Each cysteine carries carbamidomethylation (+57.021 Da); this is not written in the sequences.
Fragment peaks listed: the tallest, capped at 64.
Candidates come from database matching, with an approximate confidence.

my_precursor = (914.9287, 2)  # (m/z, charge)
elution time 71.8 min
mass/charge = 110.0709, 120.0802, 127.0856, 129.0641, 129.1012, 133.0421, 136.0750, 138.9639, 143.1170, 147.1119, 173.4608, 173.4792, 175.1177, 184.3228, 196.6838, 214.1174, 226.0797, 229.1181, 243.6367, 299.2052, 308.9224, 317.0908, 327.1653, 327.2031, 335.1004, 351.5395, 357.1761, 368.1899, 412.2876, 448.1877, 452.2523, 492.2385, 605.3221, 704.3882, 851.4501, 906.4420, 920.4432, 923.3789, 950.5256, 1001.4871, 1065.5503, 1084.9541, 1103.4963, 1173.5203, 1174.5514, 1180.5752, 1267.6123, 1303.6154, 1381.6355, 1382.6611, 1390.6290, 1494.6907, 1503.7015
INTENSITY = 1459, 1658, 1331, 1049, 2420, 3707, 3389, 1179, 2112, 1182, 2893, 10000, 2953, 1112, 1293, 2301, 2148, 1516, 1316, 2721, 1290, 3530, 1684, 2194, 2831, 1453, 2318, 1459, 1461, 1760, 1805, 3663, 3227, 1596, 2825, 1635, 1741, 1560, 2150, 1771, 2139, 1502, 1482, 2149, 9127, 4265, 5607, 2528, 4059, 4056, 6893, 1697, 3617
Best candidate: SSCLNSN[Deamidated]DVFVLSTER (highly likely, 90%)
Theoretical neutral mass: 1827.8309 Da
Share of listed intensity explained: 30%
Bond coverage: 11 of 15
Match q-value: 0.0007
Precursor neutral mass: 1827.843 Da
Residues the ladder does not order: S1-C3, S13-E15
Assignments:
* 120.0802 = immonium F
* 133.0421 = immonium C(cam)
* 175.1177 = y1
* 317.0908 = b3-18
* 335.1004 = b3
* 448.1877 = b4
* 492.2385 = y4
* 605.3221 = y5
* 704.3882 = y6
* 851.4501 = y7
* 950.5256 = y8
* 1065.5503 = y9
* 1180.5752 = y10
* 1267.6123 = y11

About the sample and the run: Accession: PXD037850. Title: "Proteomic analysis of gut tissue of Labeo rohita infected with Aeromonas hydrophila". The sample was sourced from Labeo rohita. Recorded for this sample: material: intestine tissue; treatment: vehicle (PBS injection); time: 48 hours post infection. Proteolysis was carried out with trypsin. The peptide ions were fragmented by HCD; the mass spectrometer was Orbitrap Fusion.